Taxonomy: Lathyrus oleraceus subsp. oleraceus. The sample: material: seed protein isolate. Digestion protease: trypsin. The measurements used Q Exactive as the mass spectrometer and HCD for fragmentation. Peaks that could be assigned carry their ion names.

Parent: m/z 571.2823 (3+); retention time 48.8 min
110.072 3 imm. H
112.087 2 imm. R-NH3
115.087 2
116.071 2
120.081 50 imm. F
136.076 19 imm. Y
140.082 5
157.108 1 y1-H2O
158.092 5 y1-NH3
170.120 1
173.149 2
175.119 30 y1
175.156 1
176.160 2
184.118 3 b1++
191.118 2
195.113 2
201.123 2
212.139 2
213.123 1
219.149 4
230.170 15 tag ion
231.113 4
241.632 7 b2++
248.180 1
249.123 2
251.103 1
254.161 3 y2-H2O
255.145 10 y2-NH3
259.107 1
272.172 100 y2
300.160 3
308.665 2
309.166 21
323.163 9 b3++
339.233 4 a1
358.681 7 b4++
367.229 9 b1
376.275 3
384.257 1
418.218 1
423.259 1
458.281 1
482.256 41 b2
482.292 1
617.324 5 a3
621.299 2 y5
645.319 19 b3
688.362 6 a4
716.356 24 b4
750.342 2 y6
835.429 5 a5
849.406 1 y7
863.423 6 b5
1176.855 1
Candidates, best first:
- (tmt)-HDYAFVEFSDPR (99%)
Mods: a TMT 6/10/11-plex tag on the N-terminus
Molecular formula: C76[13C]4H111N18[15N]O23
Calculated monoisotopic mass: 1710.8205 Da
Error: +2.7 ppm
Matched intensity: 84%
Backbone bonds with an ion: 9 of 11
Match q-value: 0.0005
Protein match: Arginine/serine-rich splicing factor (KIW84_031773, A0A9D5AXV7)
Protein's organism: Pisum sativum
Neutral mass: 1710.825 Da
Order taken from the database: F8-D10